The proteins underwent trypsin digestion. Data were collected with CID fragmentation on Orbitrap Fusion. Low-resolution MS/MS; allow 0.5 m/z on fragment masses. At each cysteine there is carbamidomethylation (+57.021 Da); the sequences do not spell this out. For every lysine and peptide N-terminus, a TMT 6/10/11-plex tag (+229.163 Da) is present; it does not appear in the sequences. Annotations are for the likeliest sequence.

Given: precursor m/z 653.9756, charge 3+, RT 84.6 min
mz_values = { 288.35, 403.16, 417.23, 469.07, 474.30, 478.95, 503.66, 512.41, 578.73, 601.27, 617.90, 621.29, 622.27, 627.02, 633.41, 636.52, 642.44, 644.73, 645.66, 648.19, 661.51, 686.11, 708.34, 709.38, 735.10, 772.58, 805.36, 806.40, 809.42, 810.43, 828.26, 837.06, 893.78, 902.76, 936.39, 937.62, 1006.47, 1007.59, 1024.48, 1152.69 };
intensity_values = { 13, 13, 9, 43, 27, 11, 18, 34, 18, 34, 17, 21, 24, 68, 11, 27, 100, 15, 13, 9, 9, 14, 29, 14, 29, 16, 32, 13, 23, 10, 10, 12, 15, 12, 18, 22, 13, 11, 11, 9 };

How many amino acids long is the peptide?
15 amino acid residues.

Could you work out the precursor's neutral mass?
Evaluating 3 × (m/z − 1.00728) gives 1958.905 Da.

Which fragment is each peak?
y3 417.23
y4 474.30
y5 621.29
y6 708.34
y7 809.42
y8²⁺ 469.07
y9 1024.48
y10²⁺ 578.73
y11²⁺ 642.44
b5 805.36
b6 936.39
b7²⁺ 512.41
b9²⁺ 627.02
b12²⁺ 772.58
b13²⁺ 837.06
y11-H2O²⁺ 633.41
b9-H2O²⁺ 617.90
b10-H2O²⁺ 661.51
y9-H2O or b7-NH3 1006.47
prec-H2O³⁺ 648.19
y6 13C 709.38
b5 13C 806.40
y7 13C 810.43

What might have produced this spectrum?
TACDQMSQTSFGEIR (confident)

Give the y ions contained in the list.
y3, y4, y5, y6, y7, y8, y9, y10 and y11.

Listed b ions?
b5, b6, b7, b9, b12 and b13.